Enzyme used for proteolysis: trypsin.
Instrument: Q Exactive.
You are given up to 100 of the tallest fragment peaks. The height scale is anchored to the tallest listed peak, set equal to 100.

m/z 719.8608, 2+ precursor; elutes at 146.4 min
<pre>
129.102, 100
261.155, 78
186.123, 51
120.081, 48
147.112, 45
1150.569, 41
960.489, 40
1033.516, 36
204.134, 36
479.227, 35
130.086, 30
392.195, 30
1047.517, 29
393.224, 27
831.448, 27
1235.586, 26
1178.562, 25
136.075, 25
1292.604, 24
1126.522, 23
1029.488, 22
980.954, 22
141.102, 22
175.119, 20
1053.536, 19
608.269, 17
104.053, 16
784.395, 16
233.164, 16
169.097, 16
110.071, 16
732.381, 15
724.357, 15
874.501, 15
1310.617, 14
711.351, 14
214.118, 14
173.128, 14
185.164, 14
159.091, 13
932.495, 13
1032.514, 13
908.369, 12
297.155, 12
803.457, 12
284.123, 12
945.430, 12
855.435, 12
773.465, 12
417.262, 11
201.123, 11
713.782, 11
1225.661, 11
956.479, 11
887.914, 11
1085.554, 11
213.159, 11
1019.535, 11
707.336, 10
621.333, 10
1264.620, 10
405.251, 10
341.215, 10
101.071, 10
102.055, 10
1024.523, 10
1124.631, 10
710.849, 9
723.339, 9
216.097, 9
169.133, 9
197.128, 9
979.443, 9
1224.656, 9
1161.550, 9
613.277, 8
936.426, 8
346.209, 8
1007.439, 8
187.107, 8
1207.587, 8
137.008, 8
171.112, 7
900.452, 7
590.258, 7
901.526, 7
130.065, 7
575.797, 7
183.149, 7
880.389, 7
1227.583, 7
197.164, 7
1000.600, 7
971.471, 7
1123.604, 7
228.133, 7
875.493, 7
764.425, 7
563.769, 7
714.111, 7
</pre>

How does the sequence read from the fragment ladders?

At charge 2+, a precursor m/z of 719.8608 gives a neutral mass of 1437.707 Da.

y ions read from the C-terminal end; the starting point is water plus a proton (19.018):
y1 147.112: +128.094 = K
y2 204.134: +57.022 = G
y4 392.195: +188.061 = a gap that could be G + M, or S + T
y5 479.227: +87.032 = S
y6 608.269: +129.042 = E
y7 707.336: +99.067 = V
Remaining mass between the last y ion and MH+: 731.38 = residues left unassigned

Reading from the N-terminal end, the b series starts at a proton (1.007):
b2 261.155: +260.148 = a gap that could be F + L/I
b3 417.262: +156.107 = R
b5 732.381: +315.119 = a gap that could be E + W
b6 831.448: +99.067 = V
b7 960.489: +129.041 = E
b8 1047.517: +87.028 = S
b9 1178.562: +131.045 = M
b10 1235.586: +57.024 = G
b11 1292.604: +57.018 = G
End of the b ladder to MH+ - H2O: 128.10 = K

Result: <260.148>R<315.119>VESMGGK, incomplete where a mass is shown.

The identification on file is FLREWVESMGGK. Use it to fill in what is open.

FL accounts for the 260.148 gap (calc. 260.152).
EW accounts for the 315.119 gap (calc. 315.122).
The whole peptide comes to 1437.707 Da, against 1437.707 measured.

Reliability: confident
Ion assignments: 102.055 Imm-E | 104.053 Imm-M | 120.081 Imm-F | 129.102 y1-H2O | 130.086 y1-NH3 | 147.112 y1 | 159.091 Imm-W | 186.123 y2-H2O | 187.107 y2-NH3 | 204.134 y2 | 233.164 a2 | 261.155 b2 | 392.195 y4 | 417.262 b3 | 479.227 y5 | 590.258 y6-H2O | 608.269 y6 | 707.336 y7 | 710.849 parent-H2O++ | 711.351 parent-NH3++ | 732.381 b5 | 803.457 a6 | 831.448 b6 | 932.495 a7 | 960.489 b7 | 1047.517 b8 | 1150.569 a9 | 1178.562 b9 | 1207.587 a10 | 1235.586 b10 | 1292.604 b11